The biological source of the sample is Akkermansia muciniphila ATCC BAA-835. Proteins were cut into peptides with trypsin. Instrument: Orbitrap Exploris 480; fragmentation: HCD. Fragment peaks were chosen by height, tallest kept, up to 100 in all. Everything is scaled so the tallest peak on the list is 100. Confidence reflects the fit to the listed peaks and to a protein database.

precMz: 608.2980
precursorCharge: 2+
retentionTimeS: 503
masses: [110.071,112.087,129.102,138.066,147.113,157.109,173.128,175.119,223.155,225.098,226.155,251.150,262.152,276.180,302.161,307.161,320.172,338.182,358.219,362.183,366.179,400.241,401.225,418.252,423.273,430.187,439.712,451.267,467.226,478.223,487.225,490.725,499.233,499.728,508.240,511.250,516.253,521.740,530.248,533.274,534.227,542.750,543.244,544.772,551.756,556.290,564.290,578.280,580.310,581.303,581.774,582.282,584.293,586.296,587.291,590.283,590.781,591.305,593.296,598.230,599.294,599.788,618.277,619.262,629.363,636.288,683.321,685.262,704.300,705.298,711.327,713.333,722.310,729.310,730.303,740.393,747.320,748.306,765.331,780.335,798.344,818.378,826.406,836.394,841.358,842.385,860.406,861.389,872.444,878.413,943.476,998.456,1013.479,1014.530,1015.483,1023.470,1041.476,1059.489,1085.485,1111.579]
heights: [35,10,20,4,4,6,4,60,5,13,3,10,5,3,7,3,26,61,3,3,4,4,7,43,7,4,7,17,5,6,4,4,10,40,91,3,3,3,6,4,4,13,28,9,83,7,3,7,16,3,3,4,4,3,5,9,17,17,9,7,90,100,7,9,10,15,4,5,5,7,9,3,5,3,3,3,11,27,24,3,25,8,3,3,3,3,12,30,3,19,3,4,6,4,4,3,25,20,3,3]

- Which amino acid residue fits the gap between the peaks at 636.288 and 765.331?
  The match is glutamate (E): gap 129.043, residue mass 129.043.

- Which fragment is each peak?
    175.12 y1 +R
  418.25 y3 +SR
  533.27 y4 +D
  636.29 y5 +C
  765.33 y6 +E
  878.41 y7 +L
  439.71 y7^2
  508.24 y8^2 +H
  551.76 y9^2 +S
  338.18 b3 +ISH
  451.27 b4 +L
  580.31 b5 +E
  683.32 b6 +C
  798.34 b7 +D
  1041.48 b9 +SR
  157.11 y1-H2O
  400.24 y3-H2O
  401.23 y3-NH3
  516.25 y4-NH3
  618.28 y5-H2O
  619.26 y5-NH3
  747.32 y6-H2O
  748.31 y6-NH3
  860.41 y7-H2O
  861.39 y7-NH3
  499.23 y8-H2O^2
  499.73 y8-NH3^2
  1085.49 y9-NH3
  542.75 y9-H2O^2
  543.24 y9-NH3^2
  320.17 b3-H2O
  780.34 b7-H2O
  1023.47 b9-H2O
  173.13 a2
  423.27 a4
  1013.48 a9
  599.29 parent-H2O^2
  599.79 parent-NH3^2
  223.16 internal HL-CO
  225.10 internal SH
  251.15 internal HL
  467.23 internal SHLE
  110.07 imm. H
  112.09 imm. R-NH3

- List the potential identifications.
  1) ISHLECDSRR (prob. 0.99)

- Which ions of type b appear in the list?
  b3, b4, b5, b6, b7 and b9.

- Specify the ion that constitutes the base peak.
  The ion observed at m/z 599.788 is parent-NH3^2. It represents the whole peptide after loss of ammonia.

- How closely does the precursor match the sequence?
  Theoretical m/z 608.2986; mass error -1.0 ppm.